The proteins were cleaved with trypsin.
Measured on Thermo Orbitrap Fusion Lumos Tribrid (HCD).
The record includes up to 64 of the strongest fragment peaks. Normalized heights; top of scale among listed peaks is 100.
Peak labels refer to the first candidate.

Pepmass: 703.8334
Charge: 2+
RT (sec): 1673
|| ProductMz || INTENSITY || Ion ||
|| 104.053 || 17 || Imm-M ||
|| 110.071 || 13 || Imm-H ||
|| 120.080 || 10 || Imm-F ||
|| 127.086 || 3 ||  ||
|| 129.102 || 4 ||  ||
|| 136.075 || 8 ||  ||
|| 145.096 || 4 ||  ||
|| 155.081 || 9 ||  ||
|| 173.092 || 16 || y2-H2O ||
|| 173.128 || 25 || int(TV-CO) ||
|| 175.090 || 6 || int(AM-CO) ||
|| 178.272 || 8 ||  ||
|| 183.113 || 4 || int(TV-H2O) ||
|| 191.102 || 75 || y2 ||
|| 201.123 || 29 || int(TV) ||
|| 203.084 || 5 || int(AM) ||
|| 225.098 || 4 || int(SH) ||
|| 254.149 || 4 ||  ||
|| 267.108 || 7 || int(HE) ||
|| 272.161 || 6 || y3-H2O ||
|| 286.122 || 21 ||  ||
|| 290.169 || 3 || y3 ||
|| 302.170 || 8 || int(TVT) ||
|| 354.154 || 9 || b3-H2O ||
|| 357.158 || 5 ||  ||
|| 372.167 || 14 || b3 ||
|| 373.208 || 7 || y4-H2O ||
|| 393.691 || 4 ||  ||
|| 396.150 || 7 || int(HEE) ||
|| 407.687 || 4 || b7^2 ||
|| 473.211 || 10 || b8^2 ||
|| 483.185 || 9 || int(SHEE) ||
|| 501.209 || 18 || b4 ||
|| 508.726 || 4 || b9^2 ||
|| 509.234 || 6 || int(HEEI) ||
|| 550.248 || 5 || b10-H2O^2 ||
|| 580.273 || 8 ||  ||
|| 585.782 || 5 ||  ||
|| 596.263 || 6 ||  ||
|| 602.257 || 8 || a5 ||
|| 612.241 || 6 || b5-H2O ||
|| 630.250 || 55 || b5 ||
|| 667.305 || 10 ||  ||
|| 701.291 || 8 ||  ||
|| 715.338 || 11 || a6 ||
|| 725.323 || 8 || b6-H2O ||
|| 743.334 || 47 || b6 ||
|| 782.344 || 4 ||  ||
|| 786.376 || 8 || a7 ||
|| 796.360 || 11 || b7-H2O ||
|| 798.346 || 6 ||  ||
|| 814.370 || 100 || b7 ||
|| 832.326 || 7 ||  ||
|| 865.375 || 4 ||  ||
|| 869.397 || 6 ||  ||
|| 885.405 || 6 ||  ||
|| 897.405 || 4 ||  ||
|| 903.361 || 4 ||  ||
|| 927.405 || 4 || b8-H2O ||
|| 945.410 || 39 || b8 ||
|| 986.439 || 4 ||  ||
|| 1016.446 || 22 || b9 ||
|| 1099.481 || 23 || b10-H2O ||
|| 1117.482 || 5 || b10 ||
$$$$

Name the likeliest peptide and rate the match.
1) FSHEEIAMATVTA, 0.99

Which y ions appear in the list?
y2 and y3.